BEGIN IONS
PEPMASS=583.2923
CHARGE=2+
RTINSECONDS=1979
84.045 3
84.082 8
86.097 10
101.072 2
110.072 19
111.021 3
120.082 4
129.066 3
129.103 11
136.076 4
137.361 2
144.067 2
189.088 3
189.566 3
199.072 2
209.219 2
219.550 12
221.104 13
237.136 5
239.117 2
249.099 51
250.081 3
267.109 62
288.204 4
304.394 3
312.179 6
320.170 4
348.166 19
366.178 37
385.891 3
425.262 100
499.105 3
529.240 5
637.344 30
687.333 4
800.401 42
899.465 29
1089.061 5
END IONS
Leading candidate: EHVYPDHRL
Confidence: 99%
Modified residues: none | Mass error: +2.1 ppm | Bond coverage: 5 of 8 | Species: Homo sapiens | Precursor neutral mass: 1164.570 Da | Residues whose order the peaks leave open: E1-H2, P5-D6, R8-L9
Matched peaks:
ion	m/z
E-H2O immonium	84.045
L/I immonium	86.097
H immonium	110.072
Y immonium	136.076
HV internal	237.136
a2	239.117
b2-H2O	249.099
b2	267.109
y2	288.204
b3-H2O	348.166
b3	366.178
y3	425.262
b4	529.240
y5	637.344
y6	800.401
y7	899.465

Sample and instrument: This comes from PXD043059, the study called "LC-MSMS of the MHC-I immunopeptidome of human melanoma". Sample origin: Homo sapiens. Note that the peptides were measured with no protease digestion. Measured on orbitrap.